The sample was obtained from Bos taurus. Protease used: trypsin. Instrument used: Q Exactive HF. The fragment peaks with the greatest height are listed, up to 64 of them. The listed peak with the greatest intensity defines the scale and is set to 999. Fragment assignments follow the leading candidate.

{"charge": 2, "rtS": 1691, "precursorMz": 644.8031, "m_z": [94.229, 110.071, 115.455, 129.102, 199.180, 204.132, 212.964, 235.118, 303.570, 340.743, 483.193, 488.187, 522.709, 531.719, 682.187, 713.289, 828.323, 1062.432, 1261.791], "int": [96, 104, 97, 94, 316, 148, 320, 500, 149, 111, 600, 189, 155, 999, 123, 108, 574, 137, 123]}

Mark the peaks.
204.132 → y(2) +GK
713.289 → y(6)
828.323 → y(7) +N[Deamidated]
483.193 → y(8)++ +H
1062.432 → y(9) +P
531.719 → y(9)++
129.102 → y(1)-H2O
522.709 → y(9)-H2O++
199.180 → a(2)
235.118 → internal PH
110.071 → imm H

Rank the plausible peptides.
LIPHN[Deamidated]GYC[Propionamide]DGK (98%)

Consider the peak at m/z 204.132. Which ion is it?
That peak, m/z 204.132, is y(2): the last 2 residues (GK), charge 1+.

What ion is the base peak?
At m/z 531.719 the ion is y(9)++, which denotes the last 9 residues (PHNGYCDGK), charge 2+.